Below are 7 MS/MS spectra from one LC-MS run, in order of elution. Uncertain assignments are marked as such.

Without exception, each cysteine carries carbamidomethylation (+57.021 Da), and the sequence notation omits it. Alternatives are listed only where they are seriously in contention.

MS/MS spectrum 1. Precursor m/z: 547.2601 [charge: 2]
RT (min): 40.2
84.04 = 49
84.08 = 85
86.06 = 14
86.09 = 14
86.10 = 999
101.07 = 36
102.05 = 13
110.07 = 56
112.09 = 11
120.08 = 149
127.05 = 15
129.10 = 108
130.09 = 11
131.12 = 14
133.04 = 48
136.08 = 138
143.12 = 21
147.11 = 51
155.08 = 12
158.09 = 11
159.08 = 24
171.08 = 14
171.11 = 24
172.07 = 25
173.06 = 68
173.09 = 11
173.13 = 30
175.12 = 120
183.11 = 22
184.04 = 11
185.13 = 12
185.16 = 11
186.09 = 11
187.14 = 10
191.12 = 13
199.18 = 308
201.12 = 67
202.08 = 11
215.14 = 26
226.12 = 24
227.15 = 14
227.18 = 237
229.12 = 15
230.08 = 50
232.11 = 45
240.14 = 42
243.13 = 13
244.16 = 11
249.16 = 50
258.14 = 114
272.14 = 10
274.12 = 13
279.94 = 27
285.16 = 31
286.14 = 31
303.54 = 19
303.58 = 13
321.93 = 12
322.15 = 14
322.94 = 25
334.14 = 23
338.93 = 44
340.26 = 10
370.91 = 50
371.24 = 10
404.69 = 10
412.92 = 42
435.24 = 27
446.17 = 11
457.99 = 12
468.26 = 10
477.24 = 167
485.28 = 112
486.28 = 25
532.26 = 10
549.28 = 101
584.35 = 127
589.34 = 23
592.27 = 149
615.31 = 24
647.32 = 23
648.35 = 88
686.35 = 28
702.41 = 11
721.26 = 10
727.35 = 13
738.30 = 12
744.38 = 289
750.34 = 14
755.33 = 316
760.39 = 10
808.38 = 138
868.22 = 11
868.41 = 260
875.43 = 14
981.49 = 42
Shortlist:
1) GN(+0.98)LCVNLM(+15.99)R: high, 98%
Interpreted peaks: 86.10 (imm L/I), 755.33 (b7-NH3), 744.38 (y6-CH4SO), 808.38 (y6), 584.35 (y5-CH4SO), 175.12 (y1), 258.14 (a3), 485.28 (y4-CH4SO), 549.28 (y4), 648.35 (y5), 173.06 (b2), 133.04 (imm C(cam)), 286.14 (b3), 435.24 (y3), 322.15 (y2), 112.09 (imm R-NH3), 446.17 (b4), 158.09 (y1-NH3), 371.24 (y3-CH4SO), 404.69 (y6^2), 532.26 (y4-NH3)

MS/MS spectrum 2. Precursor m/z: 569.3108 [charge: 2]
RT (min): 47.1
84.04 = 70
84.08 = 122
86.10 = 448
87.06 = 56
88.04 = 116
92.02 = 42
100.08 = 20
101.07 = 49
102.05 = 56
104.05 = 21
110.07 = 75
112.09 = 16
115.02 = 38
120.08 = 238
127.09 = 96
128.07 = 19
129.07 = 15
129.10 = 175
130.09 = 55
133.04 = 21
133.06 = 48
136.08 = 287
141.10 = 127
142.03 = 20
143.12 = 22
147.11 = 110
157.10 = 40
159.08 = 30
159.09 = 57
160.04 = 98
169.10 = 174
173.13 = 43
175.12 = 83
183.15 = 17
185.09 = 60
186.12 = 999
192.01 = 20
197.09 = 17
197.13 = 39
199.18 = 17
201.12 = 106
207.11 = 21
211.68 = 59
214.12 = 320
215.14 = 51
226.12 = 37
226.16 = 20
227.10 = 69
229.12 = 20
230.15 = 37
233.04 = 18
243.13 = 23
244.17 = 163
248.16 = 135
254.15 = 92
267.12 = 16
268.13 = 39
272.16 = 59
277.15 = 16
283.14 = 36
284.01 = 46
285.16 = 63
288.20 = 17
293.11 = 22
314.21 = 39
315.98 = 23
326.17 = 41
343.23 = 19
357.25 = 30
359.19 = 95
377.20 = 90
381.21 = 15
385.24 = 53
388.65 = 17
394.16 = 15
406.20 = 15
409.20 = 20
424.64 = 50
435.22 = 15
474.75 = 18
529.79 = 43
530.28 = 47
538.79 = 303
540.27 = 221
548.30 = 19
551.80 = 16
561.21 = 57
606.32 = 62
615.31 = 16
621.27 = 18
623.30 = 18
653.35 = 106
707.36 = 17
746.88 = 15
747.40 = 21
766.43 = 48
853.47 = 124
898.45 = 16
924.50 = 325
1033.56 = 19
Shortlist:
1) NVASLIYETK: high, 99%
Interpreted peaks: 186.12 (a2), 86.10 (imm L/I), 924.50 (y8), 214.12 (b2), 136.08 (imm Y), 540.27 (y4), 129.10 (y1-H2O), 248.16 (y2), 853.47 (y7), 84.08 (imm K-NH3), 147.11 (y1), 653.35 (y5), 201.12 (SL internal), 359.19 (y3-H2O), 254.15 (ASL-H2O internal), 377.20 (y3), 84.04 (imm E-H2O), 285.16 (b3), 272.16 (ASL internal), 87.06 (a1), 102.05 (imm E), 130.09 (y1-NH3), 385.24 (ASLI internal), 766.43 (y6), 173.13 (SL-CO internal), 268.13 (b3-NH3), 230.15 (y2-H2O), 159.08 (AS internal), 293.11 (YE internal), 197.09 (b2-NH3), 277.15 (IY internal), 406.20 (IYE internal), 394.16 (YET internal)

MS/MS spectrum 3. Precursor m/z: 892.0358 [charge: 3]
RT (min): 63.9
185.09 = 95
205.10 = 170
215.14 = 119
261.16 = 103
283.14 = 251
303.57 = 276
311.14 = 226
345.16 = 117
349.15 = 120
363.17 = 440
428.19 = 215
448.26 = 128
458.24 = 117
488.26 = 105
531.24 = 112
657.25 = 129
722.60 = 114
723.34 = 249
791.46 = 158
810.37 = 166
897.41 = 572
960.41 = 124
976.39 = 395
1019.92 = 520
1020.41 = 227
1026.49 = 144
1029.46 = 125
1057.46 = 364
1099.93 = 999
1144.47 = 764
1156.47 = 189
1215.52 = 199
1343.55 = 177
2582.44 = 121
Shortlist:
1) FGGTICSGDIWDQASCSSSTTCVR + a sodium ion in place of a proton (+21.982 Da) (site open): fairly high, 90%
Interpreted peaks: 1099.93 (y19^2), 1144.47 (y10), 897.41 (y8), 1019.92 (y18^2), 363.17 (b4), 976.39 (y17^2), 1057.46 (y9), 723.34 (y6), 1215.52 (y11), 1156.47 (y20^2), 1343.55 (y12), 205.10 (b2), 810.37 (y7), 215.14 (TI internal), 458.24 (b5-H2O), 345.16 (b4-H2O)

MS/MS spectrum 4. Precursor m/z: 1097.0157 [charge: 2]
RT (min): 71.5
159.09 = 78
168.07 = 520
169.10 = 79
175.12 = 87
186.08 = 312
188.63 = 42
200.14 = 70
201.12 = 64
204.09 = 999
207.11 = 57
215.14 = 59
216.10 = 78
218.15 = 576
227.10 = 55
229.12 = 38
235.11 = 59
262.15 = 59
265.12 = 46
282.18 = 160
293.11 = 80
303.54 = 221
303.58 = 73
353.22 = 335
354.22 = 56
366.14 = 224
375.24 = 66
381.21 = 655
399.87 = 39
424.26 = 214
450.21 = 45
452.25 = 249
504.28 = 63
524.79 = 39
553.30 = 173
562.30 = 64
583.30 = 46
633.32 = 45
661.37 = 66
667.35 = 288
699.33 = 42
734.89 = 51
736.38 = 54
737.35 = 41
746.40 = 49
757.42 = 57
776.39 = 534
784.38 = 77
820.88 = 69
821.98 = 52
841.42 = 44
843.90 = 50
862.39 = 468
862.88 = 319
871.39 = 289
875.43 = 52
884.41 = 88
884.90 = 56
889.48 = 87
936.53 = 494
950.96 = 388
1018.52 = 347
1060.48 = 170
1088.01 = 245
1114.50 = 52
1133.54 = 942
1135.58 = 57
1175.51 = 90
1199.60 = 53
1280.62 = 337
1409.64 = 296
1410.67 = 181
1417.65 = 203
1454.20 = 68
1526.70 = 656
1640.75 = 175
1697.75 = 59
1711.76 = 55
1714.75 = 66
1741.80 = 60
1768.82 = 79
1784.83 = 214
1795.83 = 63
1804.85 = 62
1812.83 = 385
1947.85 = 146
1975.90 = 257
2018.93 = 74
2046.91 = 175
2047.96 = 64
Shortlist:
1) YELRVDLEDFEN(+0.98)NTAYAK selected as M+2: medium, 75%
2) YELRVDLEDFENN(+0.98)TAYAK selected as M+2: very low, 10%
Interpreted peaks (best match): 1133.54 (b9), 381.21 (y3), 218.15 (y2), 776.39 (b6), 1018.52 (b8), 1280.62 (b10), 1409.64 (b11), 667.35 (y6), 452.25 (y4), 553.30 (y5), 884.41 (y15-H2O^2), 889.48 (b7), 293.11 (b2), 1768.82 (y15-NH3), 200.14 (y2-H2O), 661.37 (b5), 562.30 (b4), 201.12 (y2-NH3), 884.90 (y15-NH3^2), 265.12 (a2)

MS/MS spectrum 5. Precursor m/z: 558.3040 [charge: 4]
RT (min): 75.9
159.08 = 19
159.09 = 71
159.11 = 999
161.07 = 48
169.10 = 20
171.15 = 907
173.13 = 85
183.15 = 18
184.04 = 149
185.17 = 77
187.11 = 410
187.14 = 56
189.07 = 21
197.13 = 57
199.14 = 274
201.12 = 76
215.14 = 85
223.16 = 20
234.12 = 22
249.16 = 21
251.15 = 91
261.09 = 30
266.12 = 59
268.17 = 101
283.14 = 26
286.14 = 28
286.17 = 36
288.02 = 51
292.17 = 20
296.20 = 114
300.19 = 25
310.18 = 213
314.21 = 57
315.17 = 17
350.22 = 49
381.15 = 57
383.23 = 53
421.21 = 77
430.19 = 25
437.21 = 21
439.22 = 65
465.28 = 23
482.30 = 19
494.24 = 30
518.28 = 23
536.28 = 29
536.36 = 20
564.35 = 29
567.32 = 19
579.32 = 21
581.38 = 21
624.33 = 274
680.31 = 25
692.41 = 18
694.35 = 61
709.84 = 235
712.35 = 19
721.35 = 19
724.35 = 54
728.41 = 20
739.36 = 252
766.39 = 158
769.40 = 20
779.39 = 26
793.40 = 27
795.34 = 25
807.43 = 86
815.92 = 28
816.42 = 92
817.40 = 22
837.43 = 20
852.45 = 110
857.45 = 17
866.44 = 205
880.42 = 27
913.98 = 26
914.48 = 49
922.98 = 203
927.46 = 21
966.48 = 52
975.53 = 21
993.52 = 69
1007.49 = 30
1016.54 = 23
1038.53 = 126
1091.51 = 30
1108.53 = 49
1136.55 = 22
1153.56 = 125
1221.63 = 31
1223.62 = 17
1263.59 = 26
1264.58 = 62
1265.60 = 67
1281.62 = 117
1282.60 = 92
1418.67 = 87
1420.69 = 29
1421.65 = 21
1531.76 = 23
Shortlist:
1) VVSVLTVVHQDW(+15.99)LNGKEYK: very low, 35%
2) VVSVLTVVH(+15.99)QDWLNGKEYK: very low, 5%
3) none of these: low, 60%
Positional isomers that this scan does not fully resolve.
Interpreted peaks (best match): 171.15 (a2), 199.14 (b2), 624.33 (y5), 310.18 (y2), 296.20 (VLT-H2O internal), 268.17 (b3-H2O), 816.42 (y13^2), 421.21 (y3-H2O), 159.09 (imm W), 439.22 (y3), 314.21 (VLT internal), 381.15 (HQD internal), 914.48 (y15-H2O^2), 286.17 (b3), 300.19 (SVL internal), 1016.54 (y17^2), 292.17 (y2-H2O), 721.35 (y6-NH3), 567.32 (y4), 315.17 (GKE internal)

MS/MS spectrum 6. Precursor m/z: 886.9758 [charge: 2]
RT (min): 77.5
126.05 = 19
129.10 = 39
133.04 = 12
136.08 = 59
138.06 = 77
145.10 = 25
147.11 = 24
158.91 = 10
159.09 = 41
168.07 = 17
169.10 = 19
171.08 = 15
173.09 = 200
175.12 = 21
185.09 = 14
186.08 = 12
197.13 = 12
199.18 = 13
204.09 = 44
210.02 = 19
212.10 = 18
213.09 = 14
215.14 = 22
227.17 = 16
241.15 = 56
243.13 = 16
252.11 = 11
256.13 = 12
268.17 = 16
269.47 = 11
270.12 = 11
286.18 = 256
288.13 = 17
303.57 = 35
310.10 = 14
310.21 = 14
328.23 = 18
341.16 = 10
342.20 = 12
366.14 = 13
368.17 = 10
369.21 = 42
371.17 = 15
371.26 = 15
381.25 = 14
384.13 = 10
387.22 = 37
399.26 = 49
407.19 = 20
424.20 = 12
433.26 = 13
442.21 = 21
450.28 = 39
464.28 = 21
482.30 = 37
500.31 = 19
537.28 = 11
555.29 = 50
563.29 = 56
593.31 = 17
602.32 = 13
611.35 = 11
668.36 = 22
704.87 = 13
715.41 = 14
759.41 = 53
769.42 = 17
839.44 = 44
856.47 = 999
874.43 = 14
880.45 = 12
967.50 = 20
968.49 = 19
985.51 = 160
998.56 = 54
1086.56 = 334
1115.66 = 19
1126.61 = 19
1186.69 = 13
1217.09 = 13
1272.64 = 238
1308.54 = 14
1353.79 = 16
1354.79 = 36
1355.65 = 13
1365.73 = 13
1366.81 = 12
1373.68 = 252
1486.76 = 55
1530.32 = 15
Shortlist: no peptide assigned

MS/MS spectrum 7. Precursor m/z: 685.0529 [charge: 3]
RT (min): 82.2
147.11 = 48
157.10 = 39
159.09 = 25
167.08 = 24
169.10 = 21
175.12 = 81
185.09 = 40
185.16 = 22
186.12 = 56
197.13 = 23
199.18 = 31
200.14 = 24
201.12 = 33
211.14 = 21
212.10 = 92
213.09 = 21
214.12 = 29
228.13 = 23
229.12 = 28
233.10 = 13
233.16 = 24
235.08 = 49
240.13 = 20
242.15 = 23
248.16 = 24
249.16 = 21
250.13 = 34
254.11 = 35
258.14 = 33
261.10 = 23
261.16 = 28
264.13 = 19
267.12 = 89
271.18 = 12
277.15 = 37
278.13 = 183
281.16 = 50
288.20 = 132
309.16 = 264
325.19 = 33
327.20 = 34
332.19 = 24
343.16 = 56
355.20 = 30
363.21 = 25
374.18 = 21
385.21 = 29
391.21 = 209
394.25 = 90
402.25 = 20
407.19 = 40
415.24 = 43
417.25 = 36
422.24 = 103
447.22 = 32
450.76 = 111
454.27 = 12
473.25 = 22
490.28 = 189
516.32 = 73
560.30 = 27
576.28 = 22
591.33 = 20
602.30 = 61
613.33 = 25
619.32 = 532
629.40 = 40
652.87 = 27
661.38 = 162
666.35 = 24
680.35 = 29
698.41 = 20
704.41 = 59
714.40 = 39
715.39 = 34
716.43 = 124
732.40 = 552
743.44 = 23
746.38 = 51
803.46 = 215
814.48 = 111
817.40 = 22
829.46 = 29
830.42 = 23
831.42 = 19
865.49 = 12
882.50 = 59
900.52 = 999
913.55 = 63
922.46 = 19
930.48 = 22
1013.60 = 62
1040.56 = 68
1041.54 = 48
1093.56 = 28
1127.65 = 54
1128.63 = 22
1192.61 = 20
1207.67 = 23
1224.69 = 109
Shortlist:
1) (+26.02)-NHLVEIPPNLPSSLVELR: fairly high, 90%
Interpreted peaks: 900.52 (y8), 732.40 (b6), 619.32 (b5), 309.16 (PPN internal), 803.46 (y7), 391.21 (b3), 490.28 (b4), 278.13 (b2), 661.38 (y12^2), 288.20 (y2), 716.43 (y6), 450.76 (y8^2), 1224.69 (y11), 422.24 (IPPN internal), 212.10 (PN internal), 175.12 (y1), 516.32 (y4), 1040.56 (b9), 1013.60 (y9), 602.30 (b5-NH3), 704.41 (a6), 882.50 (y8-H2O), 1127.65 (y10), 415.24 (b7^2), 629.40 (y5), 185.09 (PS internal), 157.10 (PS-CO internal), 714.40 (b6-H2O), 417.25 (y3), 715.39 (b6-NH3), 250.13 (a2), 325.19 (PNL internal), 201.12 (SL internal), 385.21 (LPSS internal), 829.46 (b7), 229.12 (VE internal), 652.87 (y12-NH3^2), 363.21 (a3), 167.08 (PS-H2O internal), 200.14 (NL-CO internal), 228.13 (NL internal), 1207.67 (y11-NH3), 261.10 (b2-NH3), 473.25 (b4-NH3), 211.14 (IP internal), 374.18 (b3-NH3), 591.33 (a5), 271.18 (y2-NH3)

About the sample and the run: The origin of the sample is Homo sapiens. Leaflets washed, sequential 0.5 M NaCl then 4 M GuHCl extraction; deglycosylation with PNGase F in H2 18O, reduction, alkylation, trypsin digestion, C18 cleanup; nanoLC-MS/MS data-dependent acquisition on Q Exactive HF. Sample conditions: material: aortic valve leaflet; extract: 4 M guanidine hydrochloride extract (core matrisome), deglycosylated. Protease for the digest: trypsin. Spectra from Q Exactive HF, fragmentation method HCD.